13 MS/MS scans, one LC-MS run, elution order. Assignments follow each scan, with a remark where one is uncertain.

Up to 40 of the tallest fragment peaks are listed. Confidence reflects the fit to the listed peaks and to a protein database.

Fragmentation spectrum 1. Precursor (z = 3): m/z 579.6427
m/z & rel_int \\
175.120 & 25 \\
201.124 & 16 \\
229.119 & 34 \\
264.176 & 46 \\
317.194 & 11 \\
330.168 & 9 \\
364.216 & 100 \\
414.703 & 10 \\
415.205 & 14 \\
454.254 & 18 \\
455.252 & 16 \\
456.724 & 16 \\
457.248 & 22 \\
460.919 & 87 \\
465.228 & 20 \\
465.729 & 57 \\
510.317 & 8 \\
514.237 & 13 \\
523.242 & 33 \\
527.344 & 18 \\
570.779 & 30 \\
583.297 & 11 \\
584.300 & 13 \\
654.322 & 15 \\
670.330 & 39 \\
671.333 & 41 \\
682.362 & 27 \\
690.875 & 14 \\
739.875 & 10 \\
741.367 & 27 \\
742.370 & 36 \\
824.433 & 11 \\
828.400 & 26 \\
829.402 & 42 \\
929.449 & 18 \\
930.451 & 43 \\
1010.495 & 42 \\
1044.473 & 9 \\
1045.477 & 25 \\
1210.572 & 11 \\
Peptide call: AGLDPVRDADAEPVRR
Confidence: strong
Backbone bonds with an ion: 6 of 15 | Protein: Peptidyl-prolyl cis-trans isomerase domain protein (DVU_1901, Q72AT9) | Residues the ladder does not order: A1-D4, P5-D8, A9-D10, A11-E12, V14-R15
Matched peaks:
364.216	y6²⁺
264.176	y4²⁺
1010.495	b10
682.362	y12-NH3²⁺
175.120	y1
457.248	y8²⁺
527.344	y4
654.322	b13²⁺
690.875	y12²⁺
584.300	y10-NH3²⁺
824.433	b8
1210.572	b12
739.875	y13-NH3²⁺
510.317	y4-NH3

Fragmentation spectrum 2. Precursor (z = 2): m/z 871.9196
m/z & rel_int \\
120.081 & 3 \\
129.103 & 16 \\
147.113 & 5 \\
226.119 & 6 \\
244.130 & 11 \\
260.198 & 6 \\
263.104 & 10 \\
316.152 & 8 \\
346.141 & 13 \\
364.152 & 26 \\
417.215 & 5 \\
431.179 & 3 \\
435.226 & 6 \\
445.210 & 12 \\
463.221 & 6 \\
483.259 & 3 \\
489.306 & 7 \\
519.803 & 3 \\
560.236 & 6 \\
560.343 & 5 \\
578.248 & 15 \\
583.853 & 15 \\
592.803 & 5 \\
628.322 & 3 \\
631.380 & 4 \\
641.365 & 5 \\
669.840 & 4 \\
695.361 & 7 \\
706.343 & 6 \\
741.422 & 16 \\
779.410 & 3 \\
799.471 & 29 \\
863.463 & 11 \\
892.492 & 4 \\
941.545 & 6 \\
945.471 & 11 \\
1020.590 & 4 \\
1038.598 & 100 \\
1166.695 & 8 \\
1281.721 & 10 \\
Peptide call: DVFGYEHTVPTHQGR
Confidence: weak
Matched peaks:
695.361	y6
120.081	immonium F
Probable co-eluting peptide: FDTVDKPAAPAAATQLK (2+, m/z 872.47): y1 147.113, y2 260.198, b2 263.104, b3 364.152, b4 463.221, y4 489.306, y5 560.343, b5 578.248, y6 631.380, b6 706.343, y8 799.471, y10 941.545, b9 945.471, y11 1038.598, y12 1166.695, y13 1281.721

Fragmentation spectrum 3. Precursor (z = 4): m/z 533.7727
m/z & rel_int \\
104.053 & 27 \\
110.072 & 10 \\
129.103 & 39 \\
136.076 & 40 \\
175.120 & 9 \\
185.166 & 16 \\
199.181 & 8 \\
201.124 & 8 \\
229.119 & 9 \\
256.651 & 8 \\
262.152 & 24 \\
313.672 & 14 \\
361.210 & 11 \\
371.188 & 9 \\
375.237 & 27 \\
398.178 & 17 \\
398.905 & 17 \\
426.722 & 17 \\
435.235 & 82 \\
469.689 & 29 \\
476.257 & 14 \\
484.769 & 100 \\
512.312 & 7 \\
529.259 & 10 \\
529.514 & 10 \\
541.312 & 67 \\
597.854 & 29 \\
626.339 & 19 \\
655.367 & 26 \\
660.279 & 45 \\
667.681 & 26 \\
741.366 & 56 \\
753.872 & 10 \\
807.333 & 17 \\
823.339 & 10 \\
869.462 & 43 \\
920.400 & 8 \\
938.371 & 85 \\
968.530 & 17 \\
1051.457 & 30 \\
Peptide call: MNREEYDLLVKDNHISR
Confidence: very strong
Backbone bonds with an ion: 13 of 16 | Protein: Pyridoxamine 5'-phosphate oxidase (MMP0852, Q6LYX7) | Residues the ladder does not order: N2-E5
Matched peaks:
484.769	y8²⁺
938.371	b7
435.235	y7²⁺
541.312	y9²⁺
741.366	y6
660.279	b5
869.462	y7
136.076	immonium Y
1051.457	b8
469.689	b7²⁺
597.854	y10²⁺
375.237	y3
104.053	immonium M
667.681	y16³⁺
655.367	y11²⁺
262.152	y2
626.339	y5
968.530	y8
398.905	y10³⁺
426.722	y7-NH3²⁺
476.257	y8-NH3²⁺
313.672	y5²⁺
361.210	y9³⁺
110.072	immonium H
823.339	b6
753.872	b12²⁺
529.514	precursor-NH3⁴⁺
371.188	y6²⁺
229.119	int. DL
175.120	y1
256.651	y4²⁺
201.124	int. IS

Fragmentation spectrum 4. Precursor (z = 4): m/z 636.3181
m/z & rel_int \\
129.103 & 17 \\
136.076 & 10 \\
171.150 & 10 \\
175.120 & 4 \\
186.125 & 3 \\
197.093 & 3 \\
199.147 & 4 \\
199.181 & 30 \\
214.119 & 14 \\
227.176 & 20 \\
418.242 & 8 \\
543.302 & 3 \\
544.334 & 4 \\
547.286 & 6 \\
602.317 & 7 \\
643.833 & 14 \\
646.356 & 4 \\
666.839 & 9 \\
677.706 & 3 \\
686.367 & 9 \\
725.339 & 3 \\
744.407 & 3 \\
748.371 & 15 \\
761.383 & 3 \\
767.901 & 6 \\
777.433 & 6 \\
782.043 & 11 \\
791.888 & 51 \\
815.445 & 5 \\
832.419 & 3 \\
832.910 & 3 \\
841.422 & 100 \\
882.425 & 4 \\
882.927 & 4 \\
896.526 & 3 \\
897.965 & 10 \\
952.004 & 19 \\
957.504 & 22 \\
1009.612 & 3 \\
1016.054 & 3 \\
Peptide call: VVAVTDGHGAAYDPEGLDRAELMR
Confidence: weak
Matched peaks:
643.833	y11²⁺
782.043	y22³⁺
136.076	immonium Y
171.150	a2
882.927	y16²⁺ isotope
199.147	b2
175.120	y1
882.425	y16²⁺
725.339	y20³⁺
Probable co-eluting peptide: VNVSIKPSALYSQAKPVDVEGSVR (4+, m/z 636.60): b2 214.119, y4 418.242, y5 547.286, y6 646.356, y7 761.383, b9 896.526, y9 957.504, b10 1009.612

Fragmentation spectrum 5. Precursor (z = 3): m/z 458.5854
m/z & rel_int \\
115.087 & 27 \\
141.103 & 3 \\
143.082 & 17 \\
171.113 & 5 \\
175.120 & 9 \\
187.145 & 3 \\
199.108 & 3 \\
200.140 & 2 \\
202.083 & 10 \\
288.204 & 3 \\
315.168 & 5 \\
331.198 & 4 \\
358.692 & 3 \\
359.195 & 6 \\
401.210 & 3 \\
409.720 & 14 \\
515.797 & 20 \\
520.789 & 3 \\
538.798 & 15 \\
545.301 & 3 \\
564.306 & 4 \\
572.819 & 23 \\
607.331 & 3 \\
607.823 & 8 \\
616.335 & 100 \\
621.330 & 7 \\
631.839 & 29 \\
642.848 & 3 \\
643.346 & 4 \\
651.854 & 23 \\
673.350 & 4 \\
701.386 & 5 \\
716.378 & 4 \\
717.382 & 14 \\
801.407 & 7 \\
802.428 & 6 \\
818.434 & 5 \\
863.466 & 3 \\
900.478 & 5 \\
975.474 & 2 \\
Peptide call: AASNIVQEVMRR
Confidence: very strong
Backbone bonds with an ion: 6 of 11 | Protein: ATP-dependent 6-phosphofructokinase (pfkA, Q72AD6) | Residues the ladder does not order: I5-V6, Q7-R11
Matched peaks:
616.335	y10²⁺
115.087	a2
651.854	y11²⁺
572.819	y9²⁺
515.797	y8²⁺
143.082	b2
409.720	y6²⁺
202.083	int. SN
175.120	y1
607.823	y10-NH3²⁺
801.407	y6-NH3
900.478	y7-NH3
315.168	int. SNI
818.434	y6
643.346	y11-NH3²⁺
673.350	y5-NH3
564.306	y9-NH3²⁺
642.848	y11-H2O²⁺
401.210	y6-NH3²⁺
607.331	y10-H2O²⁺

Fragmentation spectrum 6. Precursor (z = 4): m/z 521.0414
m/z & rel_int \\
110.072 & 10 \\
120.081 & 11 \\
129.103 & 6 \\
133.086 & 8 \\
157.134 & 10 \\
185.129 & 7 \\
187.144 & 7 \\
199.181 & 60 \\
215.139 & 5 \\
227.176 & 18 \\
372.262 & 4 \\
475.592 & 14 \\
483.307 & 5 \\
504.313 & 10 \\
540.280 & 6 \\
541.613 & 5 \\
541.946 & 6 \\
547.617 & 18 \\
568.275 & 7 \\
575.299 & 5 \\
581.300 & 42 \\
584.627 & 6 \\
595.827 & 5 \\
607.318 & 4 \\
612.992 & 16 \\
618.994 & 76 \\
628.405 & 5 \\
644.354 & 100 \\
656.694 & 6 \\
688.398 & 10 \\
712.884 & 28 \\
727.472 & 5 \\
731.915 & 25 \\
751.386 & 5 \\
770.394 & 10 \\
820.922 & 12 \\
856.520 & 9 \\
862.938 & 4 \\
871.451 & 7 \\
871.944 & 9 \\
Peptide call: LILTTDHPNAGPFIRYPR
Confidence: strong
Backbone bonds with an ion: 8 of 17 | Protein: Tungsten containing formylmethanofuran dehydrogenase, subunit A (fwdA, Q6LXU8) | Residues the ladder does not order: N9-R18
Matched peaks:
644.354	y11²⁺
618.994	y16³⁺
199.181	a2
581.300	y15³⁺
712.884	y12²⁺
547.617	y14³⁺
227.176	b2
475.592	y12³⁺
820.922	y14²⁺
120.081	immonium F
110.072	immonium H
770.394	y13²⁺
871.451	y15²⁺
187.144	int. LT-CO
656.694	y17³⁺
595.827	y10²⁺
215.139	int. LT
607.318	b12-NH3²⁺
862.938	y15-NH3²⁺

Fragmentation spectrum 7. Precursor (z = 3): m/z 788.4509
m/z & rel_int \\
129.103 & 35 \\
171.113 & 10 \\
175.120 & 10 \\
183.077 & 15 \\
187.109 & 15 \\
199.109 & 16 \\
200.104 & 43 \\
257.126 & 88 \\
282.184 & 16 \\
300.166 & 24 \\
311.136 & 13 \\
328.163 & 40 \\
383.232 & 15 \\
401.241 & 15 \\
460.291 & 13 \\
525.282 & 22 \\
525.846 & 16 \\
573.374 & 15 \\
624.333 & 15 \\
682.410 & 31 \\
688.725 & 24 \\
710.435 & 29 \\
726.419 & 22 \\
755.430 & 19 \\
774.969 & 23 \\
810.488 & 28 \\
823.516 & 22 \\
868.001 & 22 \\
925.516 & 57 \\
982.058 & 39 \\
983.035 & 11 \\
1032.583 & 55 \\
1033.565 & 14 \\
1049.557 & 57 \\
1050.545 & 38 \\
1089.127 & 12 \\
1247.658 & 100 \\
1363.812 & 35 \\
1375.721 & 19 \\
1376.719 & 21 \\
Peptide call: VSITLDDAGKPTDVKLHITALR
Confidence: very strong
Backbone bonds with an ion: 15 of 21 | Protein: F420-non-reducing hydrogenase subunit alpha (vhuA, Q6LWL5) | Residues the ladder does not order: G9-K10, P11-D13, V14-K15, T19-L21
Matched peaks:
925.516	y17²⁺
1032.583	y19²⁺
982.058	y18²⁺
1363.812	y12
682.410	y12²⁺
710.435	y6
810.488	y15²⁺
688.725	y19³⁺
774.969	y14²⁺
868.001	y16²⁺
726.419	y20³⁺
823.516	y7
755.430	y21³⁺
282.184	b3-H2O
525.846	y9²⁺
199.109	int. PT
187.109	b2
573.374	y5
383.232	b4-H2O
401.241	b4
460.291	y4
1089.127	y20²⁺
175.120	y1
171.113	int. PT-CO

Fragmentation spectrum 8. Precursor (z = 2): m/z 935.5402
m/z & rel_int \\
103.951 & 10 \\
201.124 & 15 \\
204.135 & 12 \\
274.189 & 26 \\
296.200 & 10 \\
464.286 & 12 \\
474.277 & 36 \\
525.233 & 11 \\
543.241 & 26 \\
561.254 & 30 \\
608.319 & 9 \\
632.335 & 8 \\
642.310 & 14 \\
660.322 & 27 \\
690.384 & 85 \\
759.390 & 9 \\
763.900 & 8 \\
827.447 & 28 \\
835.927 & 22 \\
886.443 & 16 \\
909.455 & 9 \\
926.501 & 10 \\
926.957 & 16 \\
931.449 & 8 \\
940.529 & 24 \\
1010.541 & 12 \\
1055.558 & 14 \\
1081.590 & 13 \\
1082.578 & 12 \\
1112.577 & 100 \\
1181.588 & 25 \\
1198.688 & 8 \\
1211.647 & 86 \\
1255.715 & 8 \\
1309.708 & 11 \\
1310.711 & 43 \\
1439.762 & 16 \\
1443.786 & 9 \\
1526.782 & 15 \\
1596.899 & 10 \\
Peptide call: VTLISTGPKLEQTIDVR
Confidence: strong
Backbone bonds with an ion: 5 of 16 | Protein: Adenylosuccinate synthetase (purA, Q6LXC0) | Residues the ladder does not order: V1-T2, S5-T6, P8-D15, V16-R17
Matched peaks:
274.189	y2
201.124	b2
296.200	b3-H2O
1596.899	b15
1443.786	y13
1255.715	y11
1198.688	y10
Probable co-eluting peptide: VTGSSEVVGDIHPEFLGK (2+, m/z 935.99): y2 204.135, b6 561.254, b7 660.322, y6 690.384, b8 759.390, y7 827.447, b10 931.449, y8 940.529, y9 1055.558, y10 1112.577, b12 1181.588, y11 1211.647, y12 1310.711, y13 1439.762

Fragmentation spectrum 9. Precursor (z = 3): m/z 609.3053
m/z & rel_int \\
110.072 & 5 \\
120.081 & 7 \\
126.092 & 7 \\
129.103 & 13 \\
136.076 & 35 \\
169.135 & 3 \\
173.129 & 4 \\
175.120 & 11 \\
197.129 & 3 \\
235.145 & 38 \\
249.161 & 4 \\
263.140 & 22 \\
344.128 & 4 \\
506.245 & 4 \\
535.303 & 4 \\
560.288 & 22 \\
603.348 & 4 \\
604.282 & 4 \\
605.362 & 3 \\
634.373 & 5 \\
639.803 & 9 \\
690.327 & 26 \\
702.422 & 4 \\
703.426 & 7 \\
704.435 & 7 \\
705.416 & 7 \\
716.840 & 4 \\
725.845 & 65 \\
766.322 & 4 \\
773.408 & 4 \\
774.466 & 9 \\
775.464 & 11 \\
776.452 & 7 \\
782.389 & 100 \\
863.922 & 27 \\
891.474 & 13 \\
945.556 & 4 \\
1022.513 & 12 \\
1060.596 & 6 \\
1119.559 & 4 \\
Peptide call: VYIATAGIRDMEMAER
Confidence: very strong
Backbone bonds with an ion: 10 of 15 | Protein: Adenosylcobinamide kinase (cobU, Q72DC2) | Residues the ladder does not order: G7-R9, M11-E12, M13-E15
Matched peaks:
782.389	y14²⁺
725.845	y13²⁺
235.145	a2
136.076	immonium Y
863.922	y15²⁺
690.327	y12²⁺
263.140	b2
175.120	y1
639.803	y11²⁺
604.282	y10²⁺
945.556	b9
716.840	y13-H2O²⁺
766.322	y6
506.245	y4
Probable co-eluting peptide: VPMDAAVFVNR (2+, m/z 609.82): b2 197.129, y4 535.303, y5 634.373, y8 891.474, y9 1022.513

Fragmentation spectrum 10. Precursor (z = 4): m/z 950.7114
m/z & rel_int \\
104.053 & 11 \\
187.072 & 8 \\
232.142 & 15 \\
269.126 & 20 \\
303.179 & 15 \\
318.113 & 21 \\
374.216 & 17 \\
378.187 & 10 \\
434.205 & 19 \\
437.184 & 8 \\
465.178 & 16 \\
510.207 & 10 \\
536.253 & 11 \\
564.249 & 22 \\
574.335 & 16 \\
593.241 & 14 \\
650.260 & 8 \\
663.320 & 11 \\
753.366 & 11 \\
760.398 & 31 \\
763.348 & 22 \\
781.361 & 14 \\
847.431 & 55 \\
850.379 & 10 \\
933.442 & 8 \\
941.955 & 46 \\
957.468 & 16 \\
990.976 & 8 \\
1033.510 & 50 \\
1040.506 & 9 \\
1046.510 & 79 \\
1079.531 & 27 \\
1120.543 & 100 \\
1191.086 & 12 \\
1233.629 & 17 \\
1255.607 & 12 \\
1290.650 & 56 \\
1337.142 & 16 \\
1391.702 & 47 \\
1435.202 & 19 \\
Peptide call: GEMFVVPGNPVYEGMIVGEHNRDNDIDVNPTKEK
Confidence: strong
Backbone bonds with an ion: 11 of 33 | Protein: Large ribosomal subunit assembly factor BipA (typA, Q729W6) | Residues the ladder does not order: G1-E2, P7-N9, P10-V11, G14-I16, G18-K34
Matched peaks:
1046.510	y28³⁺
1079.531	y29³⁺
564.249	b5
318.113	b3
269.126	int. PGN
1435.202	y25²⁺
465.178	b4
1337.142	y23²⁺
1191.086	y21²⁺
1255.607	y22²⁺
104.053	immonium M
536.253	a5
663.320	b6
378.187	int. MFV
1040.506	y18²⁺
437.184	a4
187.072	b2
990.976	y17²⁺

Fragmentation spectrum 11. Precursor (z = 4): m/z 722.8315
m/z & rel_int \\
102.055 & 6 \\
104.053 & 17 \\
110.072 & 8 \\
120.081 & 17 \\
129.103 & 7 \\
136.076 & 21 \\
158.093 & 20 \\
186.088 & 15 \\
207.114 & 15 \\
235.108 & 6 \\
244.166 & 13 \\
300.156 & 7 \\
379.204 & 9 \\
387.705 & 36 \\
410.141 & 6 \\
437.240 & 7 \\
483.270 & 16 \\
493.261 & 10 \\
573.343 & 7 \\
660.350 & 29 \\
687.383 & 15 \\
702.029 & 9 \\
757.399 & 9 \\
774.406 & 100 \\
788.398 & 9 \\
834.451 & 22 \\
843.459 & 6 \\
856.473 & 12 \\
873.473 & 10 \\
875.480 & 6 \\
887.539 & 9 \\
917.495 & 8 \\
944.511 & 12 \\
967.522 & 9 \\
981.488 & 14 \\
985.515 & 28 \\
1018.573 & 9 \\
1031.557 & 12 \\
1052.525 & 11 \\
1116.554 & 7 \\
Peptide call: NADWNEREFMEMYDIAVPGHPNPR
Confidence: weak
Matched peaks:
774.406	y7
387.705	y7²⁺
136.076	immonium Y
158.093	a2
104.053	immonium M
120.081	immonium F
483.270	y4
186.088	b2
944.511	y9
873.473	y8
110.072	immonium H
437.240	y8²⁺
300.156	int. DIA
102.055	immonium E
410.141	int. MYD
Probable co-eluting peptide: RQFLDPVEMAM[Oxidation]FNADVIR (3+, m/z 723.36): b5 660.350, y6 687.383, b6 757.399, y7 834.451, b7 856.473, y8 981.488, b8 985.515, y9 1052.525, b9 1116.554

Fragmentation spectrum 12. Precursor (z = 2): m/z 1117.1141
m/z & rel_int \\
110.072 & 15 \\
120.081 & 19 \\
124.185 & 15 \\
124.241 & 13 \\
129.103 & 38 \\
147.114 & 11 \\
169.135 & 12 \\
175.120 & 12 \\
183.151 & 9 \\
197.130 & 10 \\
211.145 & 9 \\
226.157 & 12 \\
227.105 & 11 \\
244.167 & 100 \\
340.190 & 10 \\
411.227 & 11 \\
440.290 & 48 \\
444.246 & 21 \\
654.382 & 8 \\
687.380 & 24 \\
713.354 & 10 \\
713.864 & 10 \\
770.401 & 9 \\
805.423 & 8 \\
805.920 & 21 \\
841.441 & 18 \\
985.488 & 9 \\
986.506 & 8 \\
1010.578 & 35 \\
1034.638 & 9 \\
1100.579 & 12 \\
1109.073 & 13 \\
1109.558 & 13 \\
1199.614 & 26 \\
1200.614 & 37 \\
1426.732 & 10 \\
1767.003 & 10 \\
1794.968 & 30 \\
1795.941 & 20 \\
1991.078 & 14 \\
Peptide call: VDWAREEVTLPELAALPVPK
Confidence: strong
Backbone bonds with an ion: 7 of 19 | Protein: Glutamine--fructose-6-phosphate aminotransferase [isomerizing] (glmS, Q726F2) | Residues the ladder does not order: V1-V8, T9-L10, P11-E12, L13-A14, A15-L16, P17-V18
Matched peaks:
244.167	y2
440.290	y4
129.103	y1-H2O
1200.614	b10 isotope
1199.614	b10
226.157	y2-H2O
411.227	int. PELA
147.114	y1
340.190	int. LPE
713.354	b12²⁺
1034.638	y10
985.488	b8
805.423	b14²⁺

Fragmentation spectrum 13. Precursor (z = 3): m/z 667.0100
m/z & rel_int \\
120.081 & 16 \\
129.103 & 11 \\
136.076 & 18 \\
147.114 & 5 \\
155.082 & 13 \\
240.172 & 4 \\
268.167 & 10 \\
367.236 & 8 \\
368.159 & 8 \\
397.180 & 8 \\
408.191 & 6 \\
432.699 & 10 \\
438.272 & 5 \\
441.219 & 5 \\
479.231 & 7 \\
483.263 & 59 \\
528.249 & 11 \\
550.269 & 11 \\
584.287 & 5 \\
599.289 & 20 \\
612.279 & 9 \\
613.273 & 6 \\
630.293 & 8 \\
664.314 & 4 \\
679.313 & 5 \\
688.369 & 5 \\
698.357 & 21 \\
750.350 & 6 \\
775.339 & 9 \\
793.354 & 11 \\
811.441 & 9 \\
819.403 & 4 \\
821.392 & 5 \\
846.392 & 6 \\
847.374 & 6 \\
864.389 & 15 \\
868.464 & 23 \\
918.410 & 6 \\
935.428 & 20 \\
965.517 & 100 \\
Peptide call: EAANPFYAAVPGIVASYMK
Confidence: very strong
Backbone bonds with an ion: 12 of 18 | Protein: Pyruvate:ferredoxin oxidoreductase (poR, Q726T1) | Residues the ladder does not order: E1-F6, Y17-M18
Matched peaks:
965.517	y9
483.263	y9²⁺
868.464	y8
698.357	y6
935.428	b9
599.289	y5
136.076	immonium Y
120.081	immonium F
864.389	b8
155.082	int. PG
528.249	y4
793.354	b7
550.269	int. PFYAA
129.103	y1-H2O
268.167	int. AVP
775.339	b7-H2O
811.441	y7
612.279	b6-H2O
630.293	b6
368.159	b4-H2O
367.236	int. VPGI
479.231	int. PFYA
408.191	int. PFY
847.374	b8-NH3
918.410	b9-NH3
441.219	y3
147.114	y1
438.272	int. PGIVA

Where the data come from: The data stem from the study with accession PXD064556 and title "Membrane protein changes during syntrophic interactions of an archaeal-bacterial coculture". Species listed for the study: Nitratidesulfovibrio vulgaris str. Hildenborough and Methanococcus maripaludis S2. Recorded for this sample: material: whole cells; medium: CCMA medium, anaerobic, 37 °C; time: stationary phase. Protein cleavage by trypsin. Data were collected with HCD fragmentation on Orbitrap Exploris 480.